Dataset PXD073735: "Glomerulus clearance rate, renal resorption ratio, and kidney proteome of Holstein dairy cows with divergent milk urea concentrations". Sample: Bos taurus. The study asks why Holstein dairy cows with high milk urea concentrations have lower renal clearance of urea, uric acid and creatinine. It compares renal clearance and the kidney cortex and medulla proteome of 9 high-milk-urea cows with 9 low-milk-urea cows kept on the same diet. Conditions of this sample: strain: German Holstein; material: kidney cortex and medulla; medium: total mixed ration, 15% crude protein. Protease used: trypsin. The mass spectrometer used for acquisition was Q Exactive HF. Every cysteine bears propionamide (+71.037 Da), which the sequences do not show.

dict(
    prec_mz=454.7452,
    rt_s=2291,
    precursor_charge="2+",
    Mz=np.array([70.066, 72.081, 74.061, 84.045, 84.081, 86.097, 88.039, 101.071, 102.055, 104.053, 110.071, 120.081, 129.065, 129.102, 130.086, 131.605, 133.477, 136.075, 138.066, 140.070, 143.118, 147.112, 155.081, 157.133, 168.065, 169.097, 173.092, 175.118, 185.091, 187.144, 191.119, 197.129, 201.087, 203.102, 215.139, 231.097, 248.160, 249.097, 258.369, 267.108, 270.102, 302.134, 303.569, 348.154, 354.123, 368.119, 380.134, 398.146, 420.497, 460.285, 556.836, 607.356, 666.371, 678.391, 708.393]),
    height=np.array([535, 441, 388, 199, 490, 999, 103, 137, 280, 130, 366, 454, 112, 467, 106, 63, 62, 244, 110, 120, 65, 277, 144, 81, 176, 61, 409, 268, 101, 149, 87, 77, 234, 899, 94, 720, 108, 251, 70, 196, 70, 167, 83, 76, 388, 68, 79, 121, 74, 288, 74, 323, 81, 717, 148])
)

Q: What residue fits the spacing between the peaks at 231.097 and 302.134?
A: It works out to 71.037, which fits alanine (A) (residue mass 71.037).

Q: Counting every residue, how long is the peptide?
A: It contains 8 residues.

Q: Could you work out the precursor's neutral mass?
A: Applying (m/z − 1.00728) × 2 yields 907.476 Da.

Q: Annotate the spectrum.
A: 175.12 y1, 460.29 y4, 607.36 y5, 678.39 y6, 231.10 b2, 302.13 b3, 74.06 a1, 203.10 a2, 173.09 EA-CO internal, 187.14 TI-CO internal, 197.13 TI-H2O internal, 201.09 EA internal, 215.14 TI internal, 348.15 EAF internal, 84.05 immonium E-H2O, 86.10 immonium L/I, 102.06 immonium E, 120.08 immonium F

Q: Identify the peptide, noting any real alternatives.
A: TEAFTIAR
Certainty: fairly confident

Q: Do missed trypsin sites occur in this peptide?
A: None present.

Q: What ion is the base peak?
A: m/z 86.097 corresponds to immonium L/I, i.e. the immonium ion of leucine or isoleucine.